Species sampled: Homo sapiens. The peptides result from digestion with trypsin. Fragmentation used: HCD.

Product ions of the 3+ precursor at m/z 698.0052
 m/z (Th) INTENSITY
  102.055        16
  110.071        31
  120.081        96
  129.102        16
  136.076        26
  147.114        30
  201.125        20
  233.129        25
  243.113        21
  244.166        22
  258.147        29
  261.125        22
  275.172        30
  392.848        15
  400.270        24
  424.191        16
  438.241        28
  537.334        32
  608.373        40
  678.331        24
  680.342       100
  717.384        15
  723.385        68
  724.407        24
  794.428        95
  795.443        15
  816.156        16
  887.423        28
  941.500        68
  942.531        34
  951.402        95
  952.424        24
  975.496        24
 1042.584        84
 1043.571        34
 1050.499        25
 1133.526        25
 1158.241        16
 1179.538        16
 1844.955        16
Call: DFM(+15.99)RQAGEVTFADAHRPK
Posterior probability: 0.99
Modifications: oxidation on M3
Calculated mass: 2090.9956 Da
Precursor error: -0.9 ppm
Explained intensity: 49%
Protein match: Serine/arginine-rich splicing factor 5 (SRSF5, Q13243)
Location: 126-143
Organism: Homo sapiens
Precursor neutral mass: 2090.994 Da
Identified fragments: {"y1": 147.11, "y2": 244.17, "y3": 400.27, "y4": 537.33, "y5": 608.37, "y6": 723.39, "y7": 794.43, "y8": 941.50, "b8": 951.40, "y1-H2O": 129.10, "b10-H2O": 1133.53, "internal VT": 201.13, "imm(E)": 102.06, "imm(H)": 110.07, "imm(F)": 120.08}